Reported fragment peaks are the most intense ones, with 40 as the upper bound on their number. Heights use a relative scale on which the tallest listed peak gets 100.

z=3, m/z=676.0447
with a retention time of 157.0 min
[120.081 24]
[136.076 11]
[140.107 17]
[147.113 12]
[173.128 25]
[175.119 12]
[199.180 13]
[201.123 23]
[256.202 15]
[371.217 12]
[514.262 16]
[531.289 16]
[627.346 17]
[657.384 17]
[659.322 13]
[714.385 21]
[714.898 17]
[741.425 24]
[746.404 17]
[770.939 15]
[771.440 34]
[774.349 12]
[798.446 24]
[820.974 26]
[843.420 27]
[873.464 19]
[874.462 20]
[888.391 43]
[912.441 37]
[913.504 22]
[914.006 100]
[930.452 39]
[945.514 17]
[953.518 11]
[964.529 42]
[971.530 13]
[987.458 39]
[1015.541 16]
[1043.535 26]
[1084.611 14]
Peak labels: 175.12 -> y1 +R, 770.94 -> y13^2, 913.50 -> y16^2 +GEV, 201.12 -> b2 +VT, 173.13 -> a2
Ranking:
1. VTGEVLDILTRLPESVER - about even, 60%

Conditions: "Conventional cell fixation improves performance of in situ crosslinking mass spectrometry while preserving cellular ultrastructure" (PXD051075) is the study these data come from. The study's record names Escherichia coli and Homo sapiens. Protease: trypsin. Spectra were acquired by HCD fragmentation; the instrument was Orbitrap Eclipse.